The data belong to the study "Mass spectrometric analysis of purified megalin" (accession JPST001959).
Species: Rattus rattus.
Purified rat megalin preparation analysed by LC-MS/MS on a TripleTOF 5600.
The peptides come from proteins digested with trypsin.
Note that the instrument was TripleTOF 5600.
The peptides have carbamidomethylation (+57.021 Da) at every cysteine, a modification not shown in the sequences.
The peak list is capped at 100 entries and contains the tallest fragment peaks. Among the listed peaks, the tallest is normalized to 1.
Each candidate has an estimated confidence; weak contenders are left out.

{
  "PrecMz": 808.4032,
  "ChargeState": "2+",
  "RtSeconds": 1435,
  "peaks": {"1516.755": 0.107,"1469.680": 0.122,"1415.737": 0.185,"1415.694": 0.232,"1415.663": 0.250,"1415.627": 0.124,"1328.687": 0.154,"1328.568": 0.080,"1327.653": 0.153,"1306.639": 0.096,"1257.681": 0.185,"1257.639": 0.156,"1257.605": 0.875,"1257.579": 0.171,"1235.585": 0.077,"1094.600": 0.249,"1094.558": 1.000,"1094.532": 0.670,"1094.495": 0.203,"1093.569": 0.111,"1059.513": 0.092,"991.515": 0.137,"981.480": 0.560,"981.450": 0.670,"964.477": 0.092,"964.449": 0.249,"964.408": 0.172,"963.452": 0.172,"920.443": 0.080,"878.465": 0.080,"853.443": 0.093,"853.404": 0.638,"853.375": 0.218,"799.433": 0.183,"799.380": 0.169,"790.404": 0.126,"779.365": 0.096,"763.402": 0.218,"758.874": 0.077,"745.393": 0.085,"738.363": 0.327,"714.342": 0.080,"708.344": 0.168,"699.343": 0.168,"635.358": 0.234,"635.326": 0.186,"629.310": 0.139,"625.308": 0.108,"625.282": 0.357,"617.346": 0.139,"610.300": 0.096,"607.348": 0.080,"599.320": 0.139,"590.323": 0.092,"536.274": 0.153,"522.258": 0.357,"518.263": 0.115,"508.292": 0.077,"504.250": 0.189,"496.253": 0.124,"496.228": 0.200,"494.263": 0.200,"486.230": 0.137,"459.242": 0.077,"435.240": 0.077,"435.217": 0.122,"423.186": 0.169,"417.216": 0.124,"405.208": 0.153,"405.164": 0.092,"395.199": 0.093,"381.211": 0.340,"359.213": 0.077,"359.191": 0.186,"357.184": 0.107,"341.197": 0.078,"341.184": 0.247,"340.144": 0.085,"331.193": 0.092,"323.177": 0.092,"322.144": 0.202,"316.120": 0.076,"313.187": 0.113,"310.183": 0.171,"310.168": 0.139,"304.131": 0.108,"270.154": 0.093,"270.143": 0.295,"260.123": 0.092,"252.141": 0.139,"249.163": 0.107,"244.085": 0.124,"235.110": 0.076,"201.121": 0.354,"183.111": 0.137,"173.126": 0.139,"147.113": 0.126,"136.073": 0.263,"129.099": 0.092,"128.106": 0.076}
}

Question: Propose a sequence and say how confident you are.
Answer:
#1 VTSAYLQDIEDAYK (0.99)

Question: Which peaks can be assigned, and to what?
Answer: {"y1": 147.113, "y3": 381.211, "y5": 625.282, "y6": 738.363, "y7": 853.404, "y8": 981.450, "y9": 1094.532, "y10": 1257.605, "y10^2": 629.310, "y12": 1415.663, "y12^2": 708.344, "y13^2": 758.874, "b2": 201.121, "b4": 359.191, "b5": 522.258, "b7": 763.402, "b9": 991.515, "b11": 1235.585, "b12": 1306.639, "b13": 1469.680, "y8-18": 963.452, "y8-17": 964.408, "y12-18^2": 699.343, "b2-18": 183.111, "b3-18": 270.143, "b4-18": 341.184, "b5-18": 504.250, "b7-18": 745.393, "a2": 173.126, "a5": 494.263, "parent-18^2": 799.380, "int. AY": 235.110, "int. TSA": 260.123, "int. SAY-18": 304.131, "int. SAY": 322.144, "int. TSAY": 423.186, "Imm-Y": 136.073}

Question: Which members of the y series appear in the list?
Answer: y1, y3, y5, y6, y7, y8, y9, y10, y12 and y13.

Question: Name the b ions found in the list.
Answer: b2, b4, b5, b7, b9, b11, b12 and b13.